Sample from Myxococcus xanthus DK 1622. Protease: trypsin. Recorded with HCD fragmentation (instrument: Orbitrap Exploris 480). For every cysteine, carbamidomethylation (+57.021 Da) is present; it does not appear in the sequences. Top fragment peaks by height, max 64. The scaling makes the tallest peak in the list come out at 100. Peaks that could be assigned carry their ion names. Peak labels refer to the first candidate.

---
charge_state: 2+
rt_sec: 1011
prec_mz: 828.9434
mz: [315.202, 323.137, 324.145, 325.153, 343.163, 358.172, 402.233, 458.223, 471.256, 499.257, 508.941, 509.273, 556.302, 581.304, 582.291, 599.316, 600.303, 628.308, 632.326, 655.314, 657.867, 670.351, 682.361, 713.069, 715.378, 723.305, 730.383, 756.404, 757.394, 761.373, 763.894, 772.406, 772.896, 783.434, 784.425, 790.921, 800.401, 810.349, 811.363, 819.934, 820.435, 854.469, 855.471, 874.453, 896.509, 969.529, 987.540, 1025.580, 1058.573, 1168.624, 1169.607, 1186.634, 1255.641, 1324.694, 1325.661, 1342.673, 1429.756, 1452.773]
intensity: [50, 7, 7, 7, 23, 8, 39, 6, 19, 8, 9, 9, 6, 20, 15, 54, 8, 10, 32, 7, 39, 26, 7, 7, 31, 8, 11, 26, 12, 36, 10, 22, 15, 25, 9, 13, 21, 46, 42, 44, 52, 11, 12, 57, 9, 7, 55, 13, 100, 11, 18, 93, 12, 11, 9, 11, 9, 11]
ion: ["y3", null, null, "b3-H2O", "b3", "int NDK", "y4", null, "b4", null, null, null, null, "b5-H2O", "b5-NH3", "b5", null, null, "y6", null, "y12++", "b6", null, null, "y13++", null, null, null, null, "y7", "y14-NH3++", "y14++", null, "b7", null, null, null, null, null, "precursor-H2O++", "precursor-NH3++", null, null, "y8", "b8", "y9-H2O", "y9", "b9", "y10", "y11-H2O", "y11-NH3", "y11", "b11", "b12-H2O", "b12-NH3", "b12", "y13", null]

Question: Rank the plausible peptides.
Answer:
1. LNDKQALLETESPAK, high

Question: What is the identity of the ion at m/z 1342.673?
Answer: The ion observed at m/z 1342.673 is b12. It represents the first 12 residues (LNDKQALLETES), charge 1+.

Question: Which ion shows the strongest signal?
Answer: Peak at m/z 1058.573, assigned y10: the last 10 residues (ALLETESPAK), charge 1+.